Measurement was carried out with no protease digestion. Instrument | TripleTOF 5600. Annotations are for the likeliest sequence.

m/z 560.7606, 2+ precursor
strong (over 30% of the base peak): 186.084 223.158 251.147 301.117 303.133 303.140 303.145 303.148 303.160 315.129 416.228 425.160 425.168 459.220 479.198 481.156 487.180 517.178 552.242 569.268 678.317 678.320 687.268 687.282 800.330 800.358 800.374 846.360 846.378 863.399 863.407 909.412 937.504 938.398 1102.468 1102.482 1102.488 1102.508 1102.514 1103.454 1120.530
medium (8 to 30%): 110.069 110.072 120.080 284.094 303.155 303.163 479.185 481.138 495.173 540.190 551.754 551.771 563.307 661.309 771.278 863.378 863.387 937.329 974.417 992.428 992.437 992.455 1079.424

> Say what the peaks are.
110.072 is Imm-H | 120.080 is Imm-F | 301.117 is int. GQD | 303.145 is y2 | 315.129 is b3 | 416.228 is y3 | 425.168 is b4-H2O | 551.754 is prec-H2O++ | 552.242 is prec-NH3++ | 563.307 is y4 | 678.320 is y5 | 687.268 is b6-H2O | 800.358 is b7-H2O | 846.378 is y7-NH3 | 863.407 is y7 | 938.398 is b8-NH3 | 974.417 is y8-H2O | 992.455 is y8

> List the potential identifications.
QEGQDFLHF - secure